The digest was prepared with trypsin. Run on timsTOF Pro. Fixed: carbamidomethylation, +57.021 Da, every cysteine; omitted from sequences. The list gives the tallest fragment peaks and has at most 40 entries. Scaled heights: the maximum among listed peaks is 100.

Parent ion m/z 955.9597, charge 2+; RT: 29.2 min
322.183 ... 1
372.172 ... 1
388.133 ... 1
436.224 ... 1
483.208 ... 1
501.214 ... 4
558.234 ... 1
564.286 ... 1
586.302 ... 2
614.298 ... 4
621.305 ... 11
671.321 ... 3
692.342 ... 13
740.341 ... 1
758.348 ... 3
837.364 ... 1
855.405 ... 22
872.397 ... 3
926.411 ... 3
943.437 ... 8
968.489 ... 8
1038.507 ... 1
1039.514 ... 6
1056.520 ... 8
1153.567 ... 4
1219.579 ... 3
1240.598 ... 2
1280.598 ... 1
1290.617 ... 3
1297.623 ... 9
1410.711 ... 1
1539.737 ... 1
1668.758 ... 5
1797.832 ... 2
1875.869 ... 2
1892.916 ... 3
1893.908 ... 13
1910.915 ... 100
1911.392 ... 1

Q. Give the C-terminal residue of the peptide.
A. Arginine (R)

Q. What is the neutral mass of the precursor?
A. 1909.905 Da, found by subtracting 1.00728 from the m/z and multiplying the difference by 2.

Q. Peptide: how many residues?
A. Peptide length = 17 residues.

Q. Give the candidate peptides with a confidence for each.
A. IEEELGSNAIYAGQNFR
ID confidence: 99%
Not ruled out: -

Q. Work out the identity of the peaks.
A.
| m/z | ion |
|---|---|
| 322.183 | y2 |
| 436.224 | y3 |
| 564.286 | y4 |
| 621.305 | y5 |
| 692.342 | y6 |
| 855.405 | y7 |
| 968.489 | y8 |
| 1039.514 | y9 |
| 1153.567 | y10 |
| 1240.598 | y11 |
| 1297.623 | y12 |
| 1410.711 | y13 |
| 1539.737 | y14 |
| 1668.758 | y15 |
| 1797.832 | y16 |
| 372.172 | b3 |
| 501.214 | b4 |
| 614.298 | b5 |
| 671.321 | b6 |
| 758.348 | b7 |
| 872.397 | b8 |
| 943.437 | b9 |
| 1056.520 | b10 |
| 1219.579 | b11 |
| 1290.617 | b12 |
| 1280.598 | y12-NH3 |
| 483.208 | b4-H2O |
| 740.341 | b7-H2O |
| 926.411 | b9-NH3 |
| 1038.507 | b10-H2O |
| 586.302 | a5 |
| 1910.915 | prec |
| 388.133 | int(EEE) |

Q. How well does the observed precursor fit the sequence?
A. We calculate m/z 955.9658, so the error is -6.4 ppm.

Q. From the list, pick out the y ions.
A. y2, y3, y4, y5, y6, y7, y8, y9, y10, y11, y12, y13, y14, y15 and y16.

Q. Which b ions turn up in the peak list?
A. b3, b4, b5, b6, b7, b8, b9, b10, b11 and b12.

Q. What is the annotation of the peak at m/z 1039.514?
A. For m/z 1039.514, the assignment is y9: the last 9 residues (AIYAGQNFR), charge 1+.